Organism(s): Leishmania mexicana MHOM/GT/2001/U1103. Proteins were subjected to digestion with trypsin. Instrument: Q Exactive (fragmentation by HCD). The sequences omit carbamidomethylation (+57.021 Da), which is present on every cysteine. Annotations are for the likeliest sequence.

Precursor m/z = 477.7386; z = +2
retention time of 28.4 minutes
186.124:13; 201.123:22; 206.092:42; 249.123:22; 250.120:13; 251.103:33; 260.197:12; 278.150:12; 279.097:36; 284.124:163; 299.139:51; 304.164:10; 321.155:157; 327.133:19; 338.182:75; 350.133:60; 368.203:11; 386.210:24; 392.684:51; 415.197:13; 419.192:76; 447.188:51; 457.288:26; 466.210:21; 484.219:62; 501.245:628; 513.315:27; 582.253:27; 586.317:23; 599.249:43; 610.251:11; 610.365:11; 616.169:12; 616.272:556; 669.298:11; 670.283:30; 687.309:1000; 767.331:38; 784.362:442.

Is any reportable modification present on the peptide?
Modifications to report: none.

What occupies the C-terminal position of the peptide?
Arginine, R.

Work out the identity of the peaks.
y2 +YR at 338.182, y3 +Y at 501.245, y4 +D at 616.272, y5 +A at 687.309, y6 +P at 784.362, y6++ at 392.684, y2-NH3 at 321.155, y3-NH3 at 484.219, y4-NH3 at 599.249, y5-H2O at 669.298, y5-NH3 at 670.283, y6-NH3 at 767.331, int DY-CO at 251.103, int DY at 279.097, int PAD at 284.124, int YY-CO at 299.139, int YY at 327.133, int ADY at 350.133, int PADY at 447.188, int PADYY at 610.251

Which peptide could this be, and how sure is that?
AVPADYYR (0.99)

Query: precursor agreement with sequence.
The calculated m/z is 477.7376, so the error is +2.1 ppm.

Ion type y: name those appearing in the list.
y2, y3, y4, y5 and y6.